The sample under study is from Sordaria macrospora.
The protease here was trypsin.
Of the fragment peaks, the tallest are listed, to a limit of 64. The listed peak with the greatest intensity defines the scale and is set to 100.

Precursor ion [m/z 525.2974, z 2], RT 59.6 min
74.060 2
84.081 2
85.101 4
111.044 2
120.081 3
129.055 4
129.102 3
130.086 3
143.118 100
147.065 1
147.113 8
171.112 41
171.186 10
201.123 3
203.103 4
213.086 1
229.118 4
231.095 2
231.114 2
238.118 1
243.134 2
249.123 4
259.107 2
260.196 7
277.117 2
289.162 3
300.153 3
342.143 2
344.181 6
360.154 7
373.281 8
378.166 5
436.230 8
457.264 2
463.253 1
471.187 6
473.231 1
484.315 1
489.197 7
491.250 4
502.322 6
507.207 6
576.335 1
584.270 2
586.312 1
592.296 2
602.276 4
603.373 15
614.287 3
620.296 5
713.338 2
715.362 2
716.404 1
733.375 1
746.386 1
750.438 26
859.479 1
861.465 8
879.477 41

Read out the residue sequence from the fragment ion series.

For precursor m/z 525.2974 and charge 2+: neutral mass 1048.580 Da.

y ladder, starting at 19.018 for water plus a proton, read from the C-terminus:
y1 147.113: +128.095 = K
y2 260.196: +113.083 = L/I
y3 373.281: +113.085 = L/I
y4 502.322: +129.041 = E
y5 603.373: +101.051 = T
y6 750.438: +147.065 = F
y7 879.477: +129.039 = E
Last y ion to whole peptide (MH+): 170.11 = possibly A + V, or G + L/I

The b ladder begins at 1.007 (a proton) and is read from the N-terminus:
b2 171.112: +170.105 = possibly A + V, or G + L/I
b3 300.153: +129.041 = E

Together the steps give <170.105>EFTELLK, with each open stretch written as its mass. Leu and Ile weigh the same, so both are written L.

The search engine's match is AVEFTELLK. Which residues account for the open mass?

The gap of 170.105 is AV, calculated 170.106.
Its calculated mass is 1048.580 Da, and the precursor gives 1048.580.

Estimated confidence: 99%
Peak annotations:
74.060: immonium T
84.081: immonium K-NH3
120.081: immonium F
129.102: y1-H2O
130.086: y1-NH3
143.118: a2
147.113: y1
171.112: b2
201.123: internal-VE-CO
203.103: internal-TE-CO
213.086: internal-TE-H2O
229.118: internal-VE
231.095: internal-TE
231.114: internal-FT-H2O
243.134: internal-EL
249.123: internal-FT
259.107: internal-EF-H2O
260.196: y2
277.117: internal-EF
300.153: b3
344.181: internal-TEL
360.154: internal-EFT-H2O
373.281: y3
378.166: internal-EFT
457.264: internal-TELL
484.315: y4-H2O
491.250: internal-FTEL
502.322: y4
507.207: internal-EFTE
603.373: y5
750.438: y6
861.465: y7-H2O
879.477: y7